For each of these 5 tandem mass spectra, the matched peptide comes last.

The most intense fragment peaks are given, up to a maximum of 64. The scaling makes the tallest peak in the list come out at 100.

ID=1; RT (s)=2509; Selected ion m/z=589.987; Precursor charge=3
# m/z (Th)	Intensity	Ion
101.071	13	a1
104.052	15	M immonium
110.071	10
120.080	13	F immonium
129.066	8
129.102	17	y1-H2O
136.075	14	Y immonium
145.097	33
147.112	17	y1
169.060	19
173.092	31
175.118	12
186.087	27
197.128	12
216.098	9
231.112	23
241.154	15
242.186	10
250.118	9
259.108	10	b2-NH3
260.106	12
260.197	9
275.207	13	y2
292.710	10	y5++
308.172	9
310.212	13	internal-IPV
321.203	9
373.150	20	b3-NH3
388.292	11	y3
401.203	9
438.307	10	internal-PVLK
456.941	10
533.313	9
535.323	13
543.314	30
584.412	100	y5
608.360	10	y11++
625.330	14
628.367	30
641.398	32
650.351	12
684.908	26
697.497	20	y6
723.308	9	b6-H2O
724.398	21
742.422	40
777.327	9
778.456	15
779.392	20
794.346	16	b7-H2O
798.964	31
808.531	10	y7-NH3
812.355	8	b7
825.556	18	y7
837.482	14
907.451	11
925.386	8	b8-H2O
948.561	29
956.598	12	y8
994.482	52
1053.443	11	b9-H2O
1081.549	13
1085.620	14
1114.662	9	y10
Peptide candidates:
  QFNYTSAMQIPVLKK - 99%
Modifications: none
Elemental formula: C81H130N20O22S
Explained intensity: 36%
Observed mass: 1766.939 Da

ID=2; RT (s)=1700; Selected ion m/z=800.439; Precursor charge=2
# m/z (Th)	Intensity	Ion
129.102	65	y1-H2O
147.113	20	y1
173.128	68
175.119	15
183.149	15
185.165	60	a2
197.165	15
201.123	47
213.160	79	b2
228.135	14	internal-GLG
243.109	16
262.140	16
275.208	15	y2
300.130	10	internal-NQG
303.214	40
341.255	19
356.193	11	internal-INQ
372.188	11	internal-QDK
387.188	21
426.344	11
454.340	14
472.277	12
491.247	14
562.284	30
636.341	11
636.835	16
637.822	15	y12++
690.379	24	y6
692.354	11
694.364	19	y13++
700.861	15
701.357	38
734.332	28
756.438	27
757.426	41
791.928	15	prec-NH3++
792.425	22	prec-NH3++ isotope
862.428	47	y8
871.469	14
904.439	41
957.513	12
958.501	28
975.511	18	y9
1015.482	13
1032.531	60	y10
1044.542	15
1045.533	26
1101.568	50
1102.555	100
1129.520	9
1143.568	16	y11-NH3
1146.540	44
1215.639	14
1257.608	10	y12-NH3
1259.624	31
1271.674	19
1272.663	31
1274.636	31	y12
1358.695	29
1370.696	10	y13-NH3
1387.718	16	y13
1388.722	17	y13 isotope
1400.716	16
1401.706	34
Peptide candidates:
  IVINQGLGDATQDKK - 85%
Modifications: none
Elemental formula: C68H118N20O24
Explained intensity: 36%
Observed mass: 1598.863 Da
Probable co-eluting peptide: TVEGLGSSNPIENKR (2+, m/z 800.92): y1 175.119, b2 201.123, y2 303.214, b4 387.188, y6 756.438, y8 957.513, y9 1044.542, y10 1101.568, y12 1271.674, y13 1400.716

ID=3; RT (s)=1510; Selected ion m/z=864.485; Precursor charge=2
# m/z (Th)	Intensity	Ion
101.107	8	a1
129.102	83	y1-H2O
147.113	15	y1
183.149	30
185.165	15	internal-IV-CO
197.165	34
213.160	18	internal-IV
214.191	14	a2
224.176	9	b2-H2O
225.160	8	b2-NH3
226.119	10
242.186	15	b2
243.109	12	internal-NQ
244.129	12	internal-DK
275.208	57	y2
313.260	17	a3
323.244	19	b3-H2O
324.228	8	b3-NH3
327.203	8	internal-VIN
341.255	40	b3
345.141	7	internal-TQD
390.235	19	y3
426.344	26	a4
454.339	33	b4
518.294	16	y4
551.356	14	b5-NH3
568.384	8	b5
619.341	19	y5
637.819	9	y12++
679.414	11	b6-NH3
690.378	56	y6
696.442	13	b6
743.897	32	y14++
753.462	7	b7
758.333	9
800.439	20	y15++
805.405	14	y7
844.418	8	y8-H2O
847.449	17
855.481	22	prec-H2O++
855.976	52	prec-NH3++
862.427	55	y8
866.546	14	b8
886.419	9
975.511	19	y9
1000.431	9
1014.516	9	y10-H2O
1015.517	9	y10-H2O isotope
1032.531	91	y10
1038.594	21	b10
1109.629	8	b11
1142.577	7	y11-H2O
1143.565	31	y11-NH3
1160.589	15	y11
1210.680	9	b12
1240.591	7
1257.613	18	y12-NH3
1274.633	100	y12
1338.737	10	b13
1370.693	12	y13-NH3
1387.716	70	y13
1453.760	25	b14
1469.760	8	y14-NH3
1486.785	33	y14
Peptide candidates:
  KIVINQGLGDATQDKK - 99%
Modifications: none
Elemental formula: C74H130N22O25
Explained intensity: 91%
Observed mass: 1726.955 Da

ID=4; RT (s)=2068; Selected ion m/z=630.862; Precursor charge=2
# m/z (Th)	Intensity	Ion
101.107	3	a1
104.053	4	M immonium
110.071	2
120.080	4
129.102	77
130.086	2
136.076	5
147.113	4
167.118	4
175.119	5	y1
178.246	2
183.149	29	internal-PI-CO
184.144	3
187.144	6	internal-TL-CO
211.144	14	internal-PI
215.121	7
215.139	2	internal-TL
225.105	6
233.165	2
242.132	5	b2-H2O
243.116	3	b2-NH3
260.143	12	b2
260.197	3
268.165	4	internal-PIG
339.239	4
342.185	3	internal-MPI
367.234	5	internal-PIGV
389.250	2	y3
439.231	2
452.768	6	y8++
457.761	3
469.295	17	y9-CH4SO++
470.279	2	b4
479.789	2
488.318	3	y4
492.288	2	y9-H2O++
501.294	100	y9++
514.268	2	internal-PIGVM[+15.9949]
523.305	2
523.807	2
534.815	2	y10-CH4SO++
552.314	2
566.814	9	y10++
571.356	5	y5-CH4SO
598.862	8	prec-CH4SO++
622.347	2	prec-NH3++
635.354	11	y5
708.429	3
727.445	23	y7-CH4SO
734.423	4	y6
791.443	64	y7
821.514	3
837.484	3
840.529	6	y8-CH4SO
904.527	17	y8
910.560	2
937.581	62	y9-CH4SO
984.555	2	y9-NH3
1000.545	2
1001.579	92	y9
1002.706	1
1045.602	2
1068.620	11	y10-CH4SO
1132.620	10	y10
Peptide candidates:
  KMPIGVM[+15.9949]VTLR - 99%
Modifications: oxidation on M7
Elemental formula: C55H101N15O14S2
Explained intensity: 78%
Observed mass: 1259.709 Da

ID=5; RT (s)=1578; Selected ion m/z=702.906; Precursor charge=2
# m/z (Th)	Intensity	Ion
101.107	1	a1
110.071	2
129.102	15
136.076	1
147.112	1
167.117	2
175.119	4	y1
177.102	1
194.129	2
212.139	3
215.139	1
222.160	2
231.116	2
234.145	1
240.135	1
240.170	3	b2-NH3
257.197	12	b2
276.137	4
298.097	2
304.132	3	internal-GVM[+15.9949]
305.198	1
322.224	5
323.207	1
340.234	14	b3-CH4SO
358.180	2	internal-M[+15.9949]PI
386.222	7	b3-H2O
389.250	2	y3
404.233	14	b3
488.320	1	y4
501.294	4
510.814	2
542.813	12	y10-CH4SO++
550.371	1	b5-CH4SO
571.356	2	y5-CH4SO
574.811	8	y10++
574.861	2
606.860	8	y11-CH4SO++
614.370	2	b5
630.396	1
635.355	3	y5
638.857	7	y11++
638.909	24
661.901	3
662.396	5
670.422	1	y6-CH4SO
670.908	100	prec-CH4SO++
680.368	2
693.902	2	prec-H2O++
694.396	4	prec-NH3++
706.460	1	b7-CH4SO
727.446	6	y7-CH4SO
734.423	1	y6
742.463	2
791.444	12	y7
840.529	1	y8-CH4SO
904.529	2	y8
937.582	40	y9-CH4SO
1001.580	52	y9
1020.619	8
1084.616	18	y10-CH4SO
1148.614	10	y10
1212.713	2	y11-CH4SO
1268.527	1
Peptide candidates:
  KKM[+15.9949]PIGVM[+15.9949]VTLR - 99%
Modifications: oxidation on M3 and oxidation on M8
Elemental formula: C61H113N17O16S2
Explained intensity: 78%
Observed mass: 1403.797 Da

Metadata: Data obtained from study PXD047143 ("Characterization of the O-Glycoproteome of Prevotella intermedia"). Sample from Prevotella intermedia ATCC 25611 = DSM 20706. The proteins were cleaved with trypsin. Mass spectrometer: Orbitrap Fusion Lumos.